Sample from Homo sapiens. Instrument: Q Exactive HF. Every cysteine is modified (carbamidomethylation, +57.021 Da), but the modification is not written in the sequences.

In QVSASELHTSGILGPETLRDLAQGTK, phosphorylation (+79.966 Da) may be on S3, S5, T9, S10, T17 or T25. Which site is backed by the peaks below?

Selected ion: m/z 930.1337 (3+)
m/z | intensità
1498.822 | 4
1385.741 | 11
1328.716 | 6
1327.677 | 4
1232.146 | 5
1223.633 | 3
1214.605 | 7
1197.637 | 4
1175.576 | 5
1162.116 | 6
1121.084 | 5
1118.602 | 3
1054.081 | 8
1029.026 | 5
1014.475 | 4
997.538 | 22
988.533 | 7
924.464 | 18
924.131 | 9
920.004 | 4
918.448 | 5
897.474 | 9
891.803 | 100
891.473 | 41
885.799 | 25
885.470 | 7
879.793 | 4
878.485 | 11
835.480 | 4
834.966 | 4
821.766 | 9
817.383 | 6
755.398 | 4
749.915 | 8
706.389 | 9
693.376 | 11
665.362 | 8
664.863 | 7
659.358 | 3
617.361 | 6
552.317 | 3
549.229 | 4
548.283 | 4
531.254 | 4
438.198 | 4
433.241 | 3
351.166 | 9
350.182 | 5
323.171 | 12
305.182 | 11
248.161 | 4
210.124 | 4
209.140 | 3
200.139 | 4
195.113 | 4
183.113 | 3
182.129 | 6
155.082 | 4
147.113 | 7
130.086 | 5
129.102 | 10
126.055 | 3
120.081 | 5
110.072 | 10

site: S3 | peptide: QVS(ph)ASELHTSGILGPETLRDLAQGTK. Take y22++ at 1162.116 and y23++ at 1197.637: this evidence fits S3 and not S5. Checked against y19++ at 997.538, y20++ at 1054.081 and y22++ at 1162.116: S3 fits, no fit for T9. A fit to y17++ at 878.485, y19++ at 997.538 and y20++ at 1054.081 is obtained with S3 and not with S10.

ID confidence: 95%
Assigned peaks:
110.07  immonium H
129.10  y1-H2O
130.09  y1-NH3
147.11  y1
155.08  int GP
200.14  a2
210.12  b2-H2O
248.16  y2
305.18  y3
433.24  y4
617.36  y6
664.86  y12++
665.36  y12++ iso1
693.38  y13++
749.92  y14++
834.97  y16++
835.48  y16++ iso1
878.49  y17++
897.47  prec-H3PO4+++
920.00  y18-H2O++
924.13  prec-H2O+++
924.46  prec-NH3+++
988.53  y19-H2O++
997.54  y19++
1054.08  y20++
1118.60  y21++
1162.12  y22++
1197.64  y23++
1232.15  y24-H3PO4++
1328.72  y12
1385.74  y13
1498.82  y14